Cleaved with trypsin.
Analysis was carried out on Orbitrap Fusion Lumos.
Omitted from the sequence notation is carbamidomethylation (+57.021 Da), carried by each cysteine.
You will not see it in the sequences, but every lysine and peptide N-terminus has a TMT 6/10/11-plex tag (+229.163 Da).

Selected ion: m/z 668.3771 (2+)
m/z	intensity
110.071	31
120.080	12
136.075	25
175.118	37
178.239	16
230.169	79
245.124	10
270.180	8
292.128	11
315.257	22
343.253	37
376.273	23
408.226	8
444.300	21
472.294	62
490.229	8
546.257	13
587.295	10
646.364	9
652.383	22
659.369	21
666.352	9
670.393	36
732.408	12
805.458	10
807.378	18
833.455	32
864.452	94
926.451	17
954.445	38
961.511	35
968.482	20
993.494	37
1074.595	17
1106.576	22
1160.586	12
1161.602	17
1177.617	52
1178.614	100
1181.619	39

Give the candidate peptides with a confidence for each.
LEPTYQLSR
Conf.: very strong

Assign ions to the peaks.
y1+ 175.118 | y5+ 666.352 | y7+ 864.452 | y8+ 993.494 | b1+ 343.253 | b2+ 472.294 | b4+ 670.393 | b5+ 833.455 | b6+ 961.511 | b7+ 1074.595 | y2-NH3+ 245.124 | b4-H2O+ 652.383 | a1+ 315.257 | a2+ 444.300 | a5+ 805.458 | precursor-H2O++ 659.369 | int YQ 292.128 | int PTYQ 490.229 | Y immonium 136.075 | whole tag 230.169

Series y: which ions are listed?
y1, y5, y7 and y8.